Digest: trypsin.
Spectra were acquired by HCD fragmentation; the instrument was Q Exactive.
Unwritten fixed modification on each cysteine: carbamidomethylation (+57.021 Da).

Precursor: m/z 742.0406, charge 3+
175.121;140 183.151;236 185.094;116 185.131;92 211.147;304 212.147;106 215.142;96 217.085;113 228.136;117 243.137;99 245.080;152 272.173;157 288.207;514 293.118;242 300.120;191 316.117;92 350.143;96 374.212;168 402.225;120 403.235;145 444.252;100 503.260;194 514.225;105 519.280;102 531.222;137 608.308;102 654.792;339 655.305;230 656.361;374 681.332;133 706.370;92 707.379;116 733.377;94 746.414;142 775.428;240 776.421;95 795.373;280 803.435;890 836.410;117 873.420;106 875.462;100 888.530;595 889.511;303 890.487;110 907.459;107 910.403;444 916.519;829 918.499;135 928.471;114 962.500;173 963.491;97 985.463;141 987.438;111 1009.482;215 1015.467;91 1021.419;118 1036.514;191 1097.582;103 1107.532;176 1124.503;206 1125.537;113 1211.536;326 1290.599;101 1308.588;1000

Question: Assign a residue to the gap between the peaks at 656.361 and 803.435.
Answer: With a residue mass of 147.068, phenylalanine (F) matches the gap of 147.074.

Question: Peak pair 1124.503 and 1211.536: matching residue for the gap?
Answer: The peaks are 87.033 apart, matching serine (S) with residue mass 87.032.

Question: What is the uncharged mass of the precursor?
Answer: A neutral mass of 2223.100 Da follows from (m/z − 1.00728) × 3.

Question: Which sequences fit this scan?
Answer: GRPITMFIPSDVDNYDDIR
Posterior probability: 99%

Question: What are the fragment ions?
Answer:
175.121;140[y1] 183.151;236[PI-CO internal] 185.094;116[PS internal] 185.131;92[none] 211.147;304[PI internal] 212.147;106[none] 215.142;96[IT internal] 217.085;113[none] 228.136;117[none] 243.137;99[none] 245.080;152[none] 272.173;157[none] 288.207;514[y2] 293.118;242[none] 300.120;191[PSD internal] 316.117;92[none] 350.143;96[none] 374.212;168[none] 402.225;120[b7^2+] 403.235;145[y3] 444.252;100[none] 503.260;194[none] 514.225;105[PSDVD internal] 519.280;102[none] 531.222;137[none] 608.308;102[none] 654.792;339[y11^2+] 655.305;230[none] 656.361;374[b6] 681.332;133[y5] 706.370;92[b13-H2O^2+] 707.379;116[none] 733.377;94[none] 746.414;142[none] 775.428;240[none] 776.421;95[none] 795.373;280[y6] 803.435;890[b7] 836.410;117[none] 873.420;106[none] 875.462;100[none] 888.530;595[a8] 889.511;303[none] 890.487;110[none] 907.459;107[none] 910.403;444[y7] 916.519;829[b8] 918.499;135[none] 928.471;114[none] 962.500;173[none] 963.491;97[none] 985.463;141[none] 987.438;111[none] 1009.482;215[none] 1015.467;91[none] 1021.419;118[none] 1036.514;191[none] 1097.582;103[none] 1107.532;176[none] 1124.503;206[y9] 1125.537;113[none] 1211.536;326[y10] 1290.599;101[none] 1308.588;1000[y11]

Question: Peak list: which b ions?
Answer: b6, b7 and b8.